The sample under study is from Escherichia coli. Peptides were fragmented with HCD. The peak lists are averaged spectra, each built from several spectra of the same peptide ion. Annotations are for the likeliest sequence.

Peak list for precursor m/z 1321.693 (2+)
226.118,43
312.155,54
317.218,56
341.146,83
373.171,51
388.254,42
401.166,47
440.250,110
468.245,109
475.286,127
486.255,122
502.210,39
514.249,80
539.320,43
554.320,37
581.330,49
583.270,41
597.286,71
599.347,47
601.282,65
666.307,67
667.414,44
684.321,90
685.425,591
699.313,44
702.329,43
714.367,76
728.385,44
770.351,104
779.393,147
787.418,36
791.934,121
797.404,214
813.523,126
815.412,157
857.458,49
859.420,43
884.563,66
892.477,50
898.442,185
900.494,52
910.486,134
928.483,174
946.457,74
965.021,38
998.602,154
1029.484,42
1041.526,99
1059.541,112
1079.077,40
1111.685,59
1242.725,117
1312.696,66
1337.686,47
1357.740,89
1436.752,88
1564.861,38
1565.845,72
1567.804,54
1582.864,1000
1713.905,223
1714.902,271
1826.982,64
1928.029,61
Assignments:
317.22  y3
388.25  y4
475.29  y5
685.43  y7
813.52  y8
884.56  y9
998.60  y10
1111.69  y11
1242.73  y12
1357.74  y13
1714.90  y16
965.02  y18 2+
1079.08  y20 2+
486.26  b5
599.35  b6
714.37  b7
815.41  b8
928.48  b9
1059.54  b10
667.41  y7-H2O
1565.85  y15-H2O
468.25  b5-H2O
581.33  b6-H2O
797.40  b8-H2O
910.49  b9-H2O
1041.53  b10-H2O
787.42  a8
900.49  a9
1312.70  prec-H2O 2+
373.17  internal SLGD
401.17  internal GDLD
440.25  internal PISAA
539.32  internal PISAAV
What it could be:
  LSLGDLDTLMPQ(deam)DMINAKPISAAVK, probability 99%
Formula: C115H196N28O38S2
Explained intensity: 53%
Cleavages seen: 16 of 24
From protein: DNA-directed RNA polymerase subunit beta (rpoB, P0A8V2)
Protein positions: 479-503
Order taken from the database: L1-D5, P11-Q12, P19-I20, A23-K25